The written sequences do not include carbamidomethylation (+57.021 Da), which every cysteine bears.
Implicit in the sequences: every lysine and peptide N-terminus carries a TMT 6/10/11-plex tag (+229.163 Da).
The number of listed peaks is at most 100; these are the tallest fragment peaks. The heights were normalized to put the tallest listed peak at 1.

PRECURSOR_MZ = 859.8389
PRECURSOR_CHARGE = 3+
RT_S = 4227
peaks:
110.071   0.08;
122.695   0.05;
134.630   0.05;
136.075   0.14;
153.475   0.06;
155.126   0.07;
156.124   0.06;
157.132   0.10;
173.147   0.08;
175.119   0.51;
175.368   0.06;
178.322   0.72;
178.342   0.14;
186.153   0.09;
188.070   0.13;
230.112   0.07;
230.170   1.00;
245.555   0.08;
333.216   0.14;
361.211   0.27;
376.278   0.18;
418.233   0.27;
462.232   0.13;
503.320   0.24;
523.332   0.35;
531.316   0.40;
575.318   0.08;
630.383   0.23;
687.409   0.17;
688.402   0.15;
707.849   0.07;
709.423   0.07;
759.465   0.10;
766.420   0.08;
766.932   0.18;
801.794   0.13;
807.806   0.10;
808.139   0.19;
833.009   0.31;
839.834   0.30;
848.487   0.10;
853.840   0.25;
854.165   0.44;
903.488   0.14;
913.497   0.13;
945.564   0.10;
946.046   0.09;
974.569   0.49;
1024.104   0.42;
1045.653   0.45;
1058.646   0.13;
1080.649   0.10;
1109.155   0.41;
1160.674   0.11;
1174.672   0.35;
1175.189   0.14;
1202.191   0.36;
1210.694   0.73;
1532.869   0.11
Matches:
* MGIVGPEFKDKLLSAER	99%
PTMs: only the fixed ones
Precursor mass error: -0.8 ppm
Intensity explained: 65%
Bonds covered: 13 of 16
Source protein: Plectin (PLEC, Q15149)
Residues: 4130-4146
Protein's organism: Homo sapiens
Peak annotations: 175.119 is y1, 462.232 is y4, 575.318 is y5, 688.402 is y6, 1045.653 is y7, 523.332 is y7^2, 1160.674 is y8, 759.465 is y9^2, 833.009 is y10^2, 946.046 is y12^2, 974.569 is y13^2, 1024.104 is y14^2, 1080.649 is y15^2, 1109.155 is y16^2, 361.211 is b1, 418.233 is b2, 531.316 is b3, 630.383 is b4, 687.409 is b5, 913.497 is b7, 709.423 is b9^2, 1532.869 is b10, 766.932 is b10^2, 945.564 is b11^2, 1058.646 is b13^2, 1202.191 is b16^2, 333.216 is a1, 503.320 is a3, 853.840 is precursor-H2O^3, 854.165 is precursor-NH3^3, 230.170 is tag ion

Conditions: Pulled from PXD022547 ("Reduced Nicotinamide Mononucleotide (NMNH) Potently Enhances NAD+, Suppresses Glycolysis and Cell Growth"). The sample was prepared from Homo sapiens. Sample details: material: cultured cells. Peptides were produced with trypsin as the protease. MS/MS on Orbitrap Fusion Lumos, fragmentation by HCD.